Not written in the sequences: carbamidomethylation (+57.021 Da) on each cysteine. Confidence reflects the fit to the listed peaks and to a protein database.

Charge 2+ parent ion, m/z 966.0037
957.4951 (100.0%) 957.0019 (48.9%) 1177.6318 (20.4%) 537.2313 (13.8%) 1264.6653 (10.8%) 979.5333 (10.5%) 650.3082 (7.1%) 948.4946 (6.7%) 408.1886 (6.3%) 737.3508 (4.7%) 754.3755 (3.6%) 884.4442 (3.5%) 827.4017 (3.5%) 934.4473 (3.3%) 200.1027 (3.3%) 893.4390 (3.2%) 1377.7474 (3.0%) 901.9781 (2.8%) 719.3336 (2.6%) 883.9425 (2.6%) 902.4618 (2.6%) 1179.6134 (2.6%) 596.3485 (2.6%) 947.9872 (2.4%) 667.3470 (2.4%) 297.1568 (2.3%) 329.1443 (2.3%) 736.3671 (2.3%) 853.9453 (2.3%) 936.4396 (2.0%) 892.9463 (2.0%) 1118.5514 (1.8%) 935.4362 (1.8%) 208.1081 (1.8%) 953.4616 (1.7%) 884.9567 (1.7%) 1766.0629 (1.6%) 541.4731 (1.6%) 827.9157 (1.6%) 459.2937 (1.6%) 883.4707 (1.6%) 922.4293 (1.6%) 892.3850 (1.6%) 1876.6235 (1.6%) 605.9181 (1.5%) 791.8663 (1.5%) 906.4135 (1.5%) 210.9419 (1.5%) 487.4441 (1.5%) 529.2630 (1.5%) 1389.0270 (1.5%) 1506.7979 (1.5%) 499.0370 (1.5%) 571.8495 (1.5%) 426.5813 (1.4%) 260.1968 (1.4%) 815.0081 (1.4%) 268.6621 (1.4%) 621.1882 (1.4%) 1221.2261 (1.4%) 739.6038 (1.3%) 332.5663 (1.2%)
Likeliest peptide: QPAQELSPTPGGTAHQALK (very strong)
Modifications: none | Precursor neutral mass: 1929.993 Da | Order not fixed by the main ion series: P2-A3, P8-T9, P10-A14, Q16-A17
Peak assignments:
957.4951 (100.0%)(p-NH3²⁺) 957.0019 (48.9%)(p-H2O²⁺) 1177.6318 (20.4%)(y12) 537.2313 (13.8%)(b5-NH3) 1264.6653 (10.8%)(y13) 979.5333 (10.5%)(y10) 650.3082 (7.1%)(b6-NH3) 948.4946 (6.7%)(unknown) 408.1886 (6.3%)(b4-NH3) 737.3508 (4.7%)(b7-NH3) 754.3755 (3.6%)(b7) 884.4442 (3.5%)(b18-NH3²⁺) 827.4017 (3.5%)(b17-H2O²⁺) 934.4473 (3.3%)(unknown) 200.1027 (3.3%)(int. AQ) 893.4390 (3.2%)(unknown) 1377.7474 (3.0%)(y14) 901.9781 (2.8%)(y18²⁺) 719.3336 (2.6%)(unknown) 883.9425 (2.6%)(b18-H2O²⁺) 902.4618 (2.6%)(unknown) 1179.6134 (2.6%)(unknown) 596.3485 (2.6%)(y5) 947.9872 (2.4%)(unknown) 667.3470 (2.4%)(b6) 297.1568 (2.3%)(b3) 329.1443 (2.3%)(int. AQE) 736.3671 (2.3%)(b7-H2O) 853.9453 (2.3%)(unknown) 936.4396 (2.0%)(b9-NH3 iso1) 892.9463 (2.0%)(b18²⁺) 1118.5514 (1.8%)(unknown) 935.4362 (1.8%)(b9-NH3) 208.1081 (1.8%)(b2-H2O) 953.4616 (1.7%)(unknown) 884.9567 (1.7%)(unknown) 1766.0629 (1.6%)(unknown) 541.4731 (1.6%)(unknown) 827.9157 (1.6%)(unknown) 459.2937 (1.6%)(y4) 883.4707 (1.6%)(unknown) 922.4293 (1.6%)(unknown) 892.3850 (1.6%)(unknown) 1876.6235 (1.6%)(unknown) 605.9181 (1.5%)(unknown) 791.8663 (1.5%)(unknown) 906.4135 (1.5%)(unknown) 210.9419 (1.5%)(unknown) 487.4441 (1.5%)(unknown) 529.2630 (1.5%)(unknown) 1389.0270 (1.5%)(unknown) 1506.7979 (1.5%)(y15) 499.0370 (1.5%)(unknown) 571.8495 (1.5%)(unknown) 426.5813 (1.4%)(unknown) 260.1968 (1.4%)(y2) 815.0081 (1.4%)(unknown) 268.6621 (1.4%)(unknown) 621.1882 (1.4%)(unknown) 1221.2261 (1.4%)(unknown) 739.6038 (1.3%)(unknown) 332.5663 (1.2%)(unknown)

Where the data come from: Recorded for this sample: run type: standard. Ion dissociation was performed by HCD. The peptides are synthetic standards.